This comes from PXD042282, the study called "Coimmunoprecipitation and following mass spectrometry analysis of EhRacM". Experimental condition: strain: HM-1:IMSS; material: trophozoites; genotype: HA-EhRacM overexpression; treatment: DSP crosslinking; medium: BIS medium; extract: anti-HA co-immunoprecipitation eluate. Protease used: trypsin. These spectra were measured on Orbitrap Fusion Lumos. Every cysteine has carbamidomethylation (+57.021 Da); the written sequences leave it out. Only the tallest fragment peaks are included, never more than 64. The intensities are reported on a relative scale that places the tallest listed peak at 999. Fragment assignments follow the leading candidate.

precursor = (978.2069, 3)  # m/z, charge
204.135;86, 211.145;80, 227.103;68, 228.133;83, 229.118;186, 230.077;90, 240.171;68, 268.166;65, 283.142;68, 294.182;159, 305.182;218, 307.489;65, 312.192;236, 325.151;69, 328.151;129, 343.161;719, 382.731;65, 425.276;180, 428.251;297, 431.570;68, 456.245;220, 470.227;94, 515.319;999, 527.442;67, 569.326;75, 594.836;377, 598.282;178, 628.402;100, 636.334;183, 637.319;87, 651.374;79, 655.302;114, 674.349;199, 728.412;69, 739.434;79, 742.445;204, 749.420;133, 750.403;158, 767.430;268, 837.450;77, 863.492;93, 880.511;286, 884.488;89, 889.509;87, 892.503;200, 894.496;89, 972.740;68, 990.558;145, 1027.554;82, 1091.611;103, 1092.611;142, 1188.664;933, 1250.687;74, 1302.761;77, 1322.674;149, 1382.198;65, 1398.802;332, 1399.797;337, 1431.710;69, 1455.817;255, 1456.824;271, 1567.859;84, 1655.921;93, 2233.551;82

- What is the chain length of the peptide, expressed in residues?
  28 residues.

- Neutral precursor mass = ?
  The calculation (m/z − 1.00728) × 3 returns 2931.599 Da.

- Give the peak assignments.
  y(2)+ 204.14
y(3)+ 305.18
y(5)+ 515.32
y(6)+ 628.40
y(7)+ 742.45
y(8)+ 889.51
y(9)+ 990.56
y(10)+ 1091.61
y(11)+ 1188.66
y(11)++ 594.84
y(12)++ 651.37
y(13)+ 1398.80
y(14)+ 1455.82
y(14)++ 728.41
b(2)+ 229.12
b(3)+ 343.16
b(4)+ 456.25
b(7)+ 767.43
b(8)+ 880.51
b(3)-H2O+ 325.15
b(6)-H2O+ 636.33
b(6)-NH3+ 637.32
b(7)-H2O+ 749.42
b(7)-NH3+ 750.40
a(4)+ 428.25
a(7)+ 739.43
LP internal 211.15
PE internal 227.10
NL internal 228.13
DN internal 230.08
GPL internal 268.17
QGP internal 283.14
LPT-H2O internal 294.18
LPT internal 312.19
PET internal 328.15
LPTI internal 425.28
PETAA internal 470.23
PETAAQ internal 598.28
PTTFNL internal 674.35
y(13)+ iso1 1399.80
y(14)+ iso1 1456.82

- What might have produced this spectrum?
  IDNLPTILPETAAQGPLPTTFNLPLTGK
Probability: 99%

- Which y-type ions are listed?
  y2, y3, y5, y6, y7, y8, y9, y10, y11, y12, y13 and y14.

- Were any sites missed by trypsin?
  No missed sites.